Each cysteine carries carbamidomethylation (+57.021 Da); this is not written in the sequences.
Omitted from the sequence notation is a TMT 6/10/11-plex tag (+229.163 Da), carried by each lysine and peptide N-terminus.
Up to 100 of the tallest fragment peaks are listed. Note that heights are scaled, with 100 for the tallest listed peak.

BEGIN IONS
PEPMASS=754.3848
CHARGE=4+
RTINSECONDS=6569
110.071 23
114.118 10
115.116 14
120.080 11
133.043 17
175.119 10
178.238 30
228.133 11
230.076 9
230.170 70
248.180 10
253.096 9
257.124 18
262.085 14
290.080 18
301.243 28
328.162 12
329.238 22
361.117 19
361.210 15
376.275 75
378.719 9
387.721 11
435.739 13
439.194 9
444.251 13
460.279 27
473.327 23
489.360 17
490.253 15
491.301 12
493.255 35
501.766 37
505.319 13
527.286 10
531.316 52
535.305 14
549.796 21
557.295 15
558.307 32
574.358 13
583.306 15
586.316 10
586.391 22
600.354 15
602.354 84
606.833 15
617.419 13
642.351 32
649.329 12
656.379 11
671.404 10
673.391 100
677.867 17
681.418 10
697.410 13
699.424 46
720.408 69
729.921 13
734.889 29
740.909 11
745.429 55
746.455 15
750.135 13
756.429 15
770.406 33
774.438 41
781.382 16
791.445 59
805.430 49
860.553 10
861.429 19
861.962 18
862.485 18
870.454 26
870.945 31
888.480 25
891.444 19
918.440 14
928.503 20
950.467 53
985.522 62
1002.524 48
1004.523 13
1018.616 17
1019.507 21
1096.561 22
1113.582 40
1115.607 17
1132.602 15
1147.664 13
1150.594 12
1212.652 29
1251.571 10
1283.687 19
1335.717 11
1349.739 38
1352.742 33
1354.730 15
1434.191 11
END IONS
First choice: MVAAATNNLCEAANAAVQGHASQEK
Estimated confidence: 99%
Modified residues: only the fixed ones; Elemental formula: C119[13C]8H210N36[15N]2O42S2; Calculated monoisotopic mass: 3013.5115 Da; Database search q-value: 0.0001; Protein: Talin 1 (TLN1, A0ABI7X3Y4); Residues: 2416-2440; Neutral mass: 3013.510 Da; Order taken from the database: E11-A12, S22-Q23
Interpreted peaks: 110.07 [immonium H], 133.04 [immonium C(cam)], 228.13 [int. NL], 230.17 [cleaved tag], 257.12 [int. AAN], 262.09 [int. CE-CO], 290.08 [int. CE], 328.16 [int. AANA], 361.12 [int. CEA], 361.21 [b1], 376.28 [y1], 460.28 [b2], 505.32 [y2], 531.32 [b3], 557.30 [y8 2+], 574.36 [a4], 602.35 [b4], 606.83 [y9 2+], 642.35 [y10 2+], 673.39 [b5], 677.87 [y11 2+], 720.41 [y4], 734.89 [y12 2+], 750.14 [prec-NH3 4+], 756.43 [b6-H2O], 770.41 [y13 2+], 774.44 [b6], 781.38 [y20 3+], 791.45 [y5], 870.45 [y15 2+], 888.48 [b7], 928.50 [y6], 950.47 [y16 2+], 985.52 [y7], 1002.52 [b8], 1096.56 [y8-NH3], 1113.58 [y8], 1115.61 [b9], 1212.65 [y9], 1283.69 [y10], 1354.73 [y11]

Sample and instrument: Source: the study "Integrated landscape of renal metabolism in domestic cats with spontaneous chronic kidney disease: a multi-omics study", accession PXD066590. Origin (species): Felis catus. Protease for the digest: trypsin. Instrument for these spectra: Orbitrap Fusion Lumos.